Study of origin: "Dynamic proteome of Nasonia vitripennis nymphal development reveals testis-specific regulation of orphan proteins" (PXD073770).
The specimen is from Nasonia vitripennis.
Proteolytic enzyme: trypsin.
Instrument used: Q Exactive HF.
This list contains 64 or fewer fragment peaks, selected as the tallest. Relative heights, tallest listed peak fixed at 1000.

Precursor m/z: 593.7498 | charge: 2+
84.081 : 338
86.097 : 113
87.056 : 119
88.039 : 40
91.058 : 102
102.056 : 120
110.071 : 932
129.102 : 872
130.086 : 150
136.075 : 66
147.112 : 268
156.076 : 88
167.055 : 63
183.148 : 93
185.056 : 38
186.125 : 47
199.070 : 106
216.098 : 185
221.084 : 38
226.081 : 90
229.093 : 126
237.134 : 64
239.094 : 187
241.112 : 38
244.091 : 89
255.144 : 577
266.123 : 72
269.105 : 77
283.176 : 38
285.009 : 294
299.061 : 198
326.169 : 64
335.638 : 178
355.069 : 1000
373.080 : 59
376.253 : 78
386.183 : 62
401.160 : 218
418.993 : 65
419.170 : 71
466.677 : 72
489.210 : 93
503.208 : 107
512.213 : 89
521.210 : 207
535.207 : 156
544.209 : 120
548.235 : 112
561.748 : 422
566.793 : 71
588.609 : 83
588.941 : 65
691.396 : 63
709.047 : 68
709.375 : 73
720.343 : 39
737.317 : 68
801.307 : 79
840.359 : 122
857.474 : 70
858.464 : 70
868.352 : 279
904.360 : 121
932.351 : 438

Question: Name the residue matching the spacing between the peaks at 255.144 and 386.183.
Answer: The interval measures 131.039 and matches methionine (M), residue mass 131.040.

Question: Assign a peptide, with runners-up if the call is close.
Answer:
#1 M(ox)RDHNMMHV, almost certain, 99%

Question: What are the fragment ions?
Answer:
87.056 → imm. N
88.039 → imm. D
110.071 → imm. H
237.134 → y2-H2O
255.144 → y2
335.638 → b5^2
386.183 → y3
401.160 → b6^2
419.170 → b3
466.677 → b7^2
535.207 → b8^2
561.748 → prec-CH4SO^2
801.307 → b6
868.352 → b7-CH4SO
904.360 → a7
932.351 → b7

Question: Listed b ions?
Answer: b3, b5, b6, b7 and b8.

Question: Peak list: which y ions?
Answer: y2 and y3.